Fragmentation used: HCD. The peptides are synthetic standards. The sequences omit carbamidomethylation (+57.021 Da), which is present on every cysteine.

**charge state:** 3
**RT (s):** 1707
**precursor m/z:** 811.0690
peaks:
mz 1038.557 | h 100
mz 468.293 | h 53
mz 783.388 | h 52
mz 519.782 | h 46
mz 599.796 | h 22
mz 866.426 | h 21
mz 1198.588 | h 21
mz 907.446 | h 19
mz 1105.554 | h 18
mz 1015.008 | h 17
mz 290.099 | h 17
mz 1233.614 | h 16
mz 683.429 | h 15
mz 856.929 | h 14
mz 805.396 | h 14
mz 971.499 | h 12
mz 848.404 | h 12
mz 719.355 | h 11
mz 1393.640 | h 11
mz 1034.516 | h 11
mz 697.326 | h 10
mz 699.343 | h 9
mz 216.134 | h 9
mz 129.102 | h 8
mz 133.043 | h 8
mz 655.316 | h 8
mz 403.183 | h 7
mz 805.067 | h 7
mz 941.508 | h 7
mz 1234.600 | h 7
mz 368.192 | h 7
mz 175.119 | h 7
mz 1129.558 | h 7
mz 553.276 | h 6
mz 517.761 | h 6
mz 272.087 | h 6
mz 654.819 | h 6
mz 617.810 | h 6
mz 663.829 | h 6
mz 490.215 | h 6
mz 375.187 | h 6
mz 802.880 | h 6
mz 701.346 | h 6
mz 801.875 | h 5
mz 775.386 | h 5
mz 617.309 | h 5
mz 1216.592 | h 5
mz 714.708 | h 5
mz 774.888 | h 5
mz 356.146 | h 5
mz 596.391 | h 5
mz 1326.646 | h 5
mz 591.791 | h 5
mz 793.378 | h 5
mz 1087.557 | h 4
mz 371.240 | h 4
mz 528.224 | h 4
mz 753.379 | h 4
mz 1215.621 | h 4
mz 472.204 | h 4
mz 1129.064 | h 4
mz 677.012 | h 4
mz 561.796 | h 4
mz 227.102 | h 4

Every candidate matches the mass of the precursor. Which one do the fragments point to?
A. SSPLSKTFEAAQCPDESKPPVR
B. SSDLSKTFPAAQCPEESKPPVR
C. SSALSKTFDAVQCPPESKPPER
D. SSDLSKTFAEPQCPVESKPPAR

B: SSDLSKTFPAAQCPEESKPPVR. Tally of matched b and y ions: 6 for A, 31 for B, 3 for C and 12 for D.

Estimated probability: 0.99
Assigned peaks:
  175.119 y1
  371.240 y3
  468.293 y4
  596.391 y5
  683.429 y6
  941.508 y8
  1038.557 y9
  519.782 y9(2+)
  1198.588 y10
  599.796 y10(2+)
  1326.646 y11
  663.829 y11(2+)
  699.343 y12(2+)
  783.388 y14(2+)
  856.929 y15(2+)
  907.446 y16(2+)
  971.499 y17(2+)
  1015.008 y18(2+)
  714.708 y19(3+)
  290.099 b3
  403.183 b4
  490.215 b5
  719.355 b7
  866.426 b8
  1034.516 b10
  517.761 b10(2+)
  1105.554 b11
  553.276 b11(2+)
  1233.614 b12
  617.309 b12(2+)
  1393.640 b13
  697.326 b13(2+)
  654.819 y11-H2O(2+)
  655.316 y11-NH3(2+)
  774.888 y14-NH3(2+)
  272.087 b3-H2O
  472.204 b5-H2O
  701.346 b7-H2O
  848.404 b8-H2O
  1087.557 b11-H2O
  1216.592 b12-NH3
  375.187 a4
  805.067 precursor-H2O(3+)
  805.396 precursor-NH3(3+)
  216.134 int SK
  227.102 int PE
  356.146 int PEE
  368.192 int PAAQ
  528.224 int PAAQC
  133.043 Imm-C(cam)
  617.810 b12(2+) isotope
  775.386 y14-NH3(2+) isotope